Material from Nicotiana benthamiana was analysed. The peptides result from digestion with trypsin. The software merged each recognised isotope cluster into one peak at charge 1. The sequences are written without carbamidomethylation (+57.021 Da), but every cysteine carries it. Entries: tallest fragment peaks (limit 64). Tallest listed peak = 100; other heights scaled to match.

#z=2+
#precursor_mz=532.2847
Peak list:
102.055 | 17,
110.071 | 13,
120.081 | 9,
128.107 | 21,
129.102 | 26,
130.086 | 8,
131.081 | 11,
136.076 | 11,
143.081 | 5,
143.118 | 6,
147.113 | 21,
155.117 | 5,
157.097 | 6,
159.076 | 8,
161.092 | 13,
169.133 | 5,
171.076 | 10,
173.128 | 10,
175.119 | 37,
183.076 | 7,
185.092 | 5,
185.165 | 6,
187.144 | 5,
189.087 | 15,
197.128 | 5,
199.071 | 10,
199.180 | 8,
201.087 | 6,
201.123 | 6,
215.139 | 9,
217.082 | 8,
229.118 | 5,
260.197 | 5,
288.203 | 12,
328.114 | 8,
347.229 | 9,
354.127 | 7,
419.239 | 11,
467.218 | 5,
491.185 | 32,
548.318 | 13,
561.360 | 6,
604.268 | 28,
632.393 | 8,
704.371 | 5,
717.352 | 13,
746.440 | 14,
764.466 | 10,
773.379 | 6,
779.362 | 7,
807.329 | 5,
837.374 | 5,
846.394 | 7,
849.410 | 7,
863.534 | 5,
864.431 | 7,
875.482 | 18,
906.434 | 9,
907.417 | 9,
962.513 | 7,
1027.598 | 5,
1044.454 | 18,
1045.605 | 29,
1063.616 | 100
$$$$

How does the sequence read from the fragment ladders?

The precursor sits at m/z 532.2847 with charge 2+, so the neutral mass is 1062.555 Da.

y fragments, read from the C-terminus, starting with one water and one proton (19.018):
y1 147.113: +128.095 = K
y2 260.197: +113.084 = L/I
y3 347.229: +87.032 = S
y5 561.360: +214.131 = a gap (could be L/I + T, in either order)
y6 632.393: +71.033 = A
y7 746.440: +114.047 = N
y8 875.482: +129.042 = E
y9 962.513: +87.031 = S
End of the y ladder to MH+: 101.05 = T

Reading, N- to C-terminus: TSENA[214.131 Da]SLK (unresolved stretches are given as masses). L is written for L/I.

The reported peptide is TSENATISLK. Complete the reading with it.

TI accounts for the 214.131 gap (calc. 214.132).
Its calculated mass is 1062.556 Da, and the precursor gives 1062.555.

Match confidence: 0.99
Labelled peaks: 102.055 (Imm-E), 129.102 (y1-H2O), 130.086 (y1-NH3), 147.113 (y1), 161.092 (a2), 171.076 (b2-H2O), 189.087 (b2), 260.197 (y2), 347.229 (y3), 561.360 (y5), 632.393 (y6), 746.440 (y7), 875.482 (y8), 962.513 (y9)